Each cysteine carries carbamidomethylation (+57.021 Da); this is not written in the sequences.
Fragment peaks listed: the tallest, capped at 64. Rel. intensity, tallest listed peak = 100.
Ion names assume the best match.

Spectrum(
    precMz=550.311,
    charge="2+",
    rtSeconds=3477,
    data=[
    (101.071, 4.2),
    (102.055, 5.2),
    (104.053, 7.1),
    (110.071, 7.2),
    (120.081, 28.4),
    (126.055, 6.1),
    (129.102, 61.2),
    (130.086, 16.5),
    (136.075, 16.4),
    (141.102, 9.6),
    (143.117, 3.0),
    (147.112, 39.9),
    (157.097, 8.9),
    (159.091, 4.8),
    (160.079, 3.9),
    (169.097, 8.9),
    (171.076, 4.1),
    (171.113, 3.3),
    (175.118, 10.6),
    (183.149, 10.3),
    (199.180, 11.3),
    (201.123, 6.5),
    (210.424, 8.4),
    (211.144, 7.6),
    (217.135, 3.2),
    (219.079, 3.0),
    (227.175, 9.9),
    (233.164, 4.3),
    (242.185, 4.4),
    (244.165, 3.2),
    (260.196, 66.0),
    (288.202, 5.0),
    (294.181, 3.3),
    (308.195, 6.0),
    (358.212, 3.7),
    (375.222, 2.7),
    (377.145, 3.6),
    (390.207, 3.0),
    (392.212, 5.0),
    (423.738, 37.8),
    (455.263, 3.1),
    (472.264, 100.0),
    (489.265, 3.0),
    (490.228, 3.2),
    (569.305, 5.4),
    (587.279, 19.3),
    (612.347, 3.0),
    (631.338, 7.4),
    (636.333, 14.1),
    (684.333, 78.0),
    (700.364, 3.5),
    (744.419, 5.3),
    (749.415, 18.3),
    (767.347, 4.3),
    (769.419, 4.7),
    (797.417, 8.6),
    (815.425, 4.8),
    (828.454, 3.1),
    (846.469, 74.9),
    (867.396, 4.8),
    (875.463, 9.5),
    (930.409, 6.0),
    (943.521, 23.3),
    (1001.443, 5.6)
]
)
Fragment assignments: 147.112 -> y1, 260.196 -> y2, 375.222 -> y3, 489.265 -> y4, 636.333 -> y5, 749.415 -> y6, 846.469 -> y7, 423.738 -> y7 2+, 943.521 -> y8, 472.264 -> y8 2+, 157.097 -> b2, 130.086 -> y1-NH3, 242.185 -> y2-H2O, 828.454 -> y7-H2O, 129.102 -> a2, 183.149 -> internal-PL-CO, 211.144 -> internal-PL, 294.181 -> internal-VPP, 308.195 -> internal-PPL, 358.212 -> internal-PLF, 377.145 -> internal-FND, 455.263 -> internal-PPLF, 490.228 -> internal-LFND, 569.305 -> internal-PPLFN, 587.279 -> internal-PLFND, 684.333 -> internal-PPLFND, 700.364 -> internal-PLFNDL, 120.081 -> imm(F)
Match: GVPPLFNDLK 99%
Mods: none | Chemical formula: C52H82N12O14 | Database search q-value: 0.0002 | Neutral mass: 1098.607 Da

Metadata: The sample derives from Actinia fragacea. The sample: material: nematocysts; extract: SDT buffer protein extract, trypsin digest. Protease used: trypsin. Tandem mass spectra were obtained on Q Exactive HF.